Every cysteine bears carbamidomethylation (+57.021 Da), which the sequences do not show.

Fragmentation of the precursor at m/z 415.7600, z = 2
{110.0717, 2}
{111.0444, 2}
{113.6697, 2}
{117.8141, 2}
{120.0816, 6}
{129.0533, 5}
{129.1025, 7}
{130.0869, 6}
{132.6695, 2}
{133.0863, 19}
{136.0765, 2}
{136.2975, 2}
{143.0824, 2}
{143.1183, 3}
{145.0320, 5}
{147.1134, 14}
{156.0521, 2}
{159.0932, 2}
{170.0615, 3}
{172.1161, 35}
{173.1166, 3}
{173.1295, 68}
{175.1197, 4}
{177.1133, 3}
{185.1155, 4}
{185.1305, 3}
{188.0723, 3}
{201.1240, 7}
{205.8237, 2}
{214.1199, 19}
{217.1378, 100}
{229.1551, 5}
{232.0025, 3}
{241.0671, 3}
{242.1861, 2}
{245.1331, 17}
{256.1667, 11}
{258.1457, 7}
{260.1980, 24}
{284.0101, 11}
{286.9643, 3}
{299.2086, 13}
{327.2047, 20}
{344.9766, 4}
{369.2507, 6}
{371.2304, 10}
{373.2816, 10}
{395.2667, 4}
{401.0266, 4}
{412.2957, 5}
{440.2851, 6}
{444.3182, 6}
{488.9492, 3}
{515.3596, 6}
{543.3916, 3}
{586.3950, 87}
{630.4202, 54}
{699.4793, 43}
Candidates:
1) MLAAALLK - good, 90%
Modified residues: none
Chemical formula: C38H71N9O9S
Monoisotopic mass: 829.5095 Da
Error: -4.9 ppm
Backbone bonds with an ion: 7 of 7
Species: Homo sapiens
Measured neutral mass: 829.505 Da
Residues whose order the peaks leave open: none
Assigned peaks:
{110.0717, 2} = n/a
{111.0444, 2} = n/a
{113.6697, 2} = n/a
{117.8141, 2} = n/a
{120.0816, 6} = n/a
{129.0533, 5} = n/a
{129.1025, 7} = y(1)-H2O
{130.0869, 6} = y(1)-NH3
{132.6695, 2} = n/a
{133.0863, 19} = n/a
{136.0765, 2} = n/a
{136.2975, 2} = n/a
{143.0824, 2} = int. AA
{143.1183, 3} = n/a
{145.0320, 5} = n/a
{147.1134, 14} = y(1)
{156.0521, 2} = n/a
{159.0932, 2} = n/a
{170.0615, 3} = n/a
{172.1161, 35} = n/a
{173.1166, 3} = n/a
{173.1295, 68} = n/a
{175.1197, 4} = n/a
{177.1133, 3} = n/a
{185.1155, 4} = n/a
{185.1305, 3} = int. LA
{188.0723, 3} = n/a
{201.1240, 7} = n/a
{205.8237, 2} = n/a
{214.1199, 19} = int. AAA
{217.1378, 100} = a(2)
{229.1551, 5} = n/a
{232.0025, 3} = n/a
{241.0671, 3} = n/a
{242.1861, 2} = y(2)-H2O
{245.1331, 17} = b(2)
{256.1667, 11} = int. LAA
{258.1457, 7} = n/a
{260.1980, 24} = y(2)
{284.0101, 11} = n/a
{286.9643, 3} = n/a
{299.2086, 13} = n/a
{327.2047, 20} = int. LAAA
{344.9766, 4} = n/a
{369.2507, 6} = int. AALL
{371.2304, 10} = n/a
{373.2816, 10} = y(3)
{395.2667, 4} = n/a
{401.0266, 4} = n/a
{412.2957, 5} = n/a
{440.2851, 6} = n/a
{444.3182, 6} = y(4)
{488.9492, 3} = n/a
{515.3596, 6} = y(5)
{543.3916, 3} = n/a
{586.3950, 87} = y(6)
{630.4202, 54} = n/a
{699.4793, 43} = y(7)

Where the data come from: The sample was prepared from Homo sapiens. Fragmentation = HCD.